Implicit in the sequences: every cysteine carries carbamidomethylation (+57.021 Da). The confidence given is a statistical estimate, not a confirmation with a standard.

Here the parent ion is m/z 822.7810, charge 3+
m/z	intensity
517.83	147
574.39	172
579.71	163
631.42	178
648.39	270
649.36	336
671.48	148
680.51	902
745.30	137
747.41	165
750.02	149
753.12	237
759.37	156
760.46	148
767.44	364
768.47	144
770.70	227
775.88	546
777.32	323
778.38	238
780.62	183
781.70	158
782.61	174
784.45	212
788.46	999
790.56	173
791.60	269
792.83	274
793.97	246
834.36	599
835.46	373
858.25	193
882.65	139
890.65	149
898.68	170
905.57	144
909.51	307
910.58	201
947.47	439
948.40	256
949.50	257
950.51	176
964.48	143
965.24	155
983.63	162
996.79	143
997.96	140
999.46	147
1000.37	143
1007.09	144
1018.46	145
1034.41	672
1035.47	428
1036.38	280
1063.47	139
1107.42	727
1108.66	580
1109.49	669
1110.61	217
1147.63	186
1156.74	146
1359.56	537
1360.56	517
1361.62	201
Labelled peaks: 648.39 is y(6), 777.32 is y(7) +E, 834.36 is y(8) +G, 947.47 is y(9) +L, 1034.41 is y(10) +S, 517.83 is y(10) 2+, 1147.63 is y(11) +I, 1359.56 is y(13) +PD, 680.51 is y(13) 2+, 909.51 is y(19) 2+, 1109.49 is y(24) 2+, 649.36 is b(7), 949.50 is b(11), 1007.09 is b(22) 2+, 1063.47 is b(23) 2+ +L, 1156.74 is b(25) 2+ +SV, 1018.46 is b(12)-H2O, 574.39 is y(11) 2+ or y(5)-NH3, 759.37 is y(15) 2+ or y(7)-H2O, 1107.42 is b(13) or b(24) 2+, 835.46 is y(8) isotope, 948.40 is y(9) isotope, 950.51 is b(11) isotope, 1035.47 is y(10) isotope, 1360.56 is y(13) isotope
Suggested sequence: IK(+8.01)GGADVSGGVSAPDISLGEGHLSVK(+8.01) 0.99
Chemical formula: C93[13C]12H176N26[15N]4O37
Error: +4.7 ppm
Cleavages seen: 13 of 25
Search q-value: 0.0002
Organism: Homo sapiens
Precursor neutral mass: 2465.321 Da
Stretches of unproven order: I1-K2, G3-V7, S8-V11, S12-A13, P14-D15, G21-H22, S24-V25

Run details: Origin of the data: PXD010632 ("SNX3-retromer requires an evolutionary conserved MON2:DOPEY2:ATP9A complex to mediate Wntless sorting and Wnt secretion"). The sample analysed here came from Homo sapiens. Sample details: strain: RPE-1; material: cell lysate; extract: GFP nanotrap immunoprecipitation; silac channels: GFP (light), GFP-SNX3 (medium), GFP-SNX12 (heavy). Protease: trypsin. Mass spectrometer LTQ Orbitrap Velos, fragmentation CID. Fragments were measured at unit resolution, so match them within 0.5 m/z.